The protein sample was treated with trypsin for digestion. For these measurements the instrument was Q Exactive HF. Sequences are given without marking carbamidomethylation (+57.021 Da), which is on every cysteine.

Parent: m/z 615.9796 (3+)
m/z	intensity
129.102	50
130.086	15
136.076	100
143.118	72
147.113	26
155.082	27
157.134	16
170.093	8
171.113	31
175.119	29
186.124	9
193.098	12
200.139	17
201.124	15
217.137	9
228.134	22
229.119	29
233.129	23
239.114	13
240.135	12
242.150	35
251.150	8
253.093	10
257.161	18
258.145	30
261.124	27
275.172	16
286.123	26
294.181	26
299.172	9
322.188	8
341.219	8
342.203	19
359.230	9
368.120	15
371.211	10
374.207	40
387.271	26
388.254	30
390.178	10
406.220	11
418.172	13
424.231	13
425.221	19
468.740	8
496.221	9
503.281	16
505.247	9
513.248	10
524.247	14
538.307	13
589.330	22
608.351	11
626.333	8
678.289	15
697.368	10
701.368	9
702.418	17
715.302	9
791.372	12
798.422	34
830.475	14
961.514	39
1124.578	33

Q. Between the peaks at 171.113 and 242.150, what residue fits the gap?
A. Gap of 71.037 observed, consistent with residue mass 71.037 for alanine (A).

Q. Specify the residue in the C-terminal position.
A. It is arginine (R).

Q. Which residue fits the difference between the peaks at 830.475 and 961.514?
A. Measured gap 131.039 versus residue mass 131.040: a match to methionine (M).

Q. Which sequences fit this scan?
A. AVAIDDHYMQISDVIR 0.99

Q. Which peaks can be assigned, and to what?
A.
175.119 → y1
387.271 → y3
589.330 → y5
702.418 → y6
830.475 → y7
961.514 → y8
1124.578 → y9
171.113 → b2
242.150 → b3
143.118 → a2
368.120 → DDH internal
136.076 → immonium Y

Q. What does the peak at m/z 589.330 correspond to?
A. The signal at m/z 589.330 is annotated y5: the last 5 residues (SDVIR), charge 1+.